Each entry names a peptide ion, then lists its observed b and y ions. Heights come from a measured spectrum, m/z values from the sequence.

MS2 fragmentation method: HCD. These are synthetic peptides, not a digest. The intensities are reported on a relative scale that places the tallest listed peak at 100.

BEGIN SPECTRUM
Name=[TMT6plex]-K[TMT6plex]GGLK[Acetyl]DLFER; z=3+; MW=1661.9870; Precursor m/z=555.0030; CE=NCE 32
#m/z,Rel. Int.,annotation
175.119,34.0,y(1)
294.218,5.0,b(1)++
304.162,2.0,y(2)
322.728,2.0,b(2)++
351.239,4.0,b(3)++
407.781,4.0,b(4)++
451.230,2.0,y(3)
492.834,8.0,b(5)++
550.347,100.0,b(6)++
564.314,35.0,y(4)
587.428,1.0,b(1)
606.889,24.0,b(7)++
679.341,3.0,y(5)
680.424,10.0,b(8)++
744.945,15.0,b(9)++
849.446,2.0,y(6)
1076.573,3.0,y(9)
END SPECTRUM

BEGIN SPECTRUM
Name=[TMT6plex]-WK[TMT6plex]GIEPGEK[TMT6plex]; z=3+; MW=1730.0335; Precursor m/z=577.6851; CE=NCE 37
#m/z,Rel. Int.,annotation
330.200,15.0,y(4)++
376.276,27.0,y(1)
387.257,10.0,b(2)++
415.768,21.0,b(3)++
416.250,13.0,b(1)
472.310,34.0,b(4)++
505.318,5.0,y(2)
536.831,79.0,b(5)++
562.340,22.0,y(3)
585.358,5.0,b(6)++
613.869,4.0,b(7)++
658.403,28.0,y(8)++
659.393,100.0,y(4)
678.390,11.0,b(8)++
773.507,5.0,b(2)
830.529,6.0,b(3)
901.519,3.0,y(6)
943.613,5.0,b(4)
958.541,15.0,y(7)
1072.656,21.0,b(5)
END SPECTRUM

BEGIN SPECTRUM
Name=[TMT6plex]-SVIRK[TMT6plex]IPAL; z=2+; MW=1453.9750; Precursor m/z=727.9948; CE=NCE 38
#m/z,Rel. Int.,annotation
300.192,37.5,y(3)
317.202,25.0,b(1)
416.271,25.0,b(2)
521.860,62.5,b(5)++
569.897,87.5,y(8)++
578.403,100.0,b(6)++
626.929,25.0,b(7)++
662.447,62.5,b(8)++
685.456,25.0,b(4)
END SPECTRUM

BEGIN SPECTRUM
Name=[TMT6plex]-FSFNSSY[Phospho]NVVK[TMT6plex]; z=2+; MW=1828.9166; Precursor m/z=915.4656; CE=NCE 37
#m/z,Rel. Int.,annotation
376.276,100.0,y(1)
377.239,41.0,b(1)
464.271,31.0,b(2)
475.344,43.0,y(2)
574.413,13.0,y(3)
611.339,16.0,b(3)
688.456,11.0,y(4)
725.382,21.0,b(4)
812.414,10.0,b(5)
899.446,8.0,b(6)
931.485,4.0,y(5)
1018.517,4.0,y(6)
1105.549,7.0,y(7)
1142.476,3.0,b(7)
1219.592,4.0,y(8)
1256.519,8.0,b(8)
1355.587,7.0,b(9)
1366.661,3.0,y(9)
1453.693,4.0,y(10)
1454.656,7.0,b(10)
END SPECTRUM

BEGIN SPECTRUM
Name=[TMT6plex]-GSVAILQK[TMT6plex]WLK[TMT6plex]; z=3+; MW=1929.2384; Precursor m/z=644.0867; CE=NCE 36
#m/z,Rel. Int.,annotation
374.224,20.0,b(2)
376.276,80.0,y(1)
473.292,40.0,b(3)
489.360,60.0,y(2)
516.852,40.0,y(4)++
544.329,80.0,b(4)
580.881,40.0,y(5)++
628.411,100.0,b(8)++
637.423,40.0,y(6)++
657.413,80.0,b(5)
675.439,80.0,y(3)
693.966,20.0,y(7)++
721.450,60.0,b(9)++
729.484,40.0,y(8)++
770.497,40.0,b(6)
777.992,60.0,b(10)++
779.018,20.0,y(9)++
898.556,20.0,b(7)
1032.697,20.0,y(4)
END SPECTRUM

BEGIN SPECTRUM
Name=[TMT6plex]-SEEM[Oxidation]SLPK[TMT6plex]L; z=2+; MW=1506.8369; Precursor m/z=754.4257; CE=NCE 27
#m/z,Rel. Int.,annotation
317.202,12.0,b(1)
446.245,27.0,b(2)
489.360,3.0,y(2)
575.287,23.0,b(3)
586.413,100.0,y(3)
688.878,59.0,b(8)++
699.497,15.0,y(4)
786.529,15.0,y(5)
809.355,11.0,b(5)
922.439,45.0,b(6)
933.564,9.0,y(6)
1062.607,9.0,y(7)
1191.649,4.0,y(8)
END SPECTRUM

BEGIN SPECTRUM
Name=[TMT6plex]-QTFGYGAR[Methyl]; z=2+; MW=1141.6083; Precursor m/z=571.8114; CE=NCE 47
#m/z,Rel. Int.,annotation
189.135,100.0,y(1)
260.172,4.0,y(2)
317.193,6.0,y(3)
358.229,45.0,b(1)
459.276,29.0,b(2)
480.257,5.0,y(4)
537.278,10.0,y(5)
606.345,13.0,b(3)
663.366,41.0,b(4)
684.346,7.0,y(6)
785.394,7.0,y(7)
826.430,7.0,b(5)
883.451,7.0,b(6)
954.488,1.0,b(7)
END SPECTRUM